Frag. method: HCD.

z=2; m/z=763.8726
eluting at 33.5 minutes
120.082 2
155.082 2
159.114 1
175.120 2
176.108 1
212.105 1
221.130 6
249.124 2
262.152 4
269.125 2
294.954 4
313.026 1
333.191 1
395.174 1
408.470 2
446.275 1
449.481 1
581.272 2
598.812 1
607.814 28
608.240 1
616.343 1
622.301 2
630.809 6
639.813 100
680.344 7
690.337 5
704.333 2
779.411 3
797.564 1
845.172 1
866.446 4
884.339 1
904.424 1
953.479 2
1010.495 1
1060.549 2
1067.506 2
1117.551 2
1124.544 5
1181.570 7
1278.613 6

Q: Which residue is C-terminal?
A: The residue is arginine (R).

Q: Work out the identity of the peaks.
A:
175.120 y1 +R
262.152 y2 +S
333.191 y3 +A
446.275 y4 +I
680.344 y6 +SM[Oxidation]
779.411 y7 +V
866.446 y8 +S
953.479 y9 +S
1010.495 y10 +G
1124.544 y12 +GG
1181.570 y13 +G
1278.613 y14 +P
639.813 y14^2+
690.337 y15^2+ +T
249.124 b2 +FT
616.343 y6-CH4SO
1060.549 y12-CH4SO
607.814 y14-CH4SO^2+
630.809 y14-H2O^2+
221.130 a2
155.082 internal PG
212.105 internal PGG
269.125 internal PGGG
120.082 Imm-F

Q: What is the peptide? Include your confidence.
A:
- FTPGGGGSSVSM[Oxidation]IASR 99%

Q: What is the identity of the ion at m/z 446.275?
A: m/z 446.275: y4, the last 4 residues (IASR), charge 1+.

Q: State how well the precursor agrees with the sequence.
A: From the calculated m/z, 763.8670, an error of +7.3 ppm follows.

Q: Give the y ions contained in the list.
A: y1, y2, y3, y4, y6, y7, y8, y9, y10, y12, y13, y14 and y15.

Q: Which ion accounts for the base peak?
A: That peak, m/z 639.813, is y14^2+: the last 14 residues (PGGGGSSVSMIASR), charge 2+.